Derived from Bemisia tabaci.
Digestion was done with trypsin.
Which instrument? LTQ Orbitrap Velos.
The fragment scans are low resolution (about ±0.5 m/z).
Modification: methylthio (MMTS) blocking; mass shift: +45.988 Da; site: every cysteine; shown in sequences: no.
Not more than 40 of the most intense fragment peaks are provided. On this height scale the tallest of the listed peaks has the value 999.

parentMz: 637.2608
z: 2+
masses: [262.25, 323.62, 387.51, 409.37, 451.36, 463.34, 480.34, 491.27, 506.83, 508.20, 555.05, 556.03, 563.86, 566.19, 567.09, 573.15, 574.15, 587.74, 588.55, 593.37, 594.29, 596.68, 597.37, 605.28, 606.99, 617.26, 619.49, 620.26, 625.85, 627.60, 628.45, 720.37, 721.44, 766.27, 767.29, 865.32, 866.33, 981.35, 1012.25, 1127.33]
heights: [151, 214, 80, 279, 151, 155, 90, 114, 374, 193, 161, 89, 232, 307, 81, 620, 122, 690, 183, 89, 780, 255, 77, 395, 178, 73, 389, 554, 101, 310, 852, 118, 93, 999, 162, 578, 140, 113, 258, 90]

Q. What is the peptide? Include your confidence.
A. FNM(+15.99)VEADM(+15.99)ER
Estimated confidence: confident

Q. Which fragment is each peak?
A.
mz,ion
262.25,b2
409.37,b3
451.36,y3
480.34,a4
491.27,b4-NH3
506.83,y8²⁺
508.20,b4
563.86,y9²⁺
566.19,y4
567.09,y4 iso1
620.26,b5-NH3 or y5-NH3
628.45,precursor-H2O²⁺
766.27,y6
767.29,y6 iso1
865.32,y7
866.33,y7 iso1
1012.25,y8

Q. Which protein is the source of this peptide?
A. Tropomyosin (BEMITA_LOCUS3840, A0A9P0CE00), residues 169 to 178.

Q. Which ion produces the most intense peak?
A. It is y6 at m/z 766.27: the last 6 residues (EADMER), charge 1+.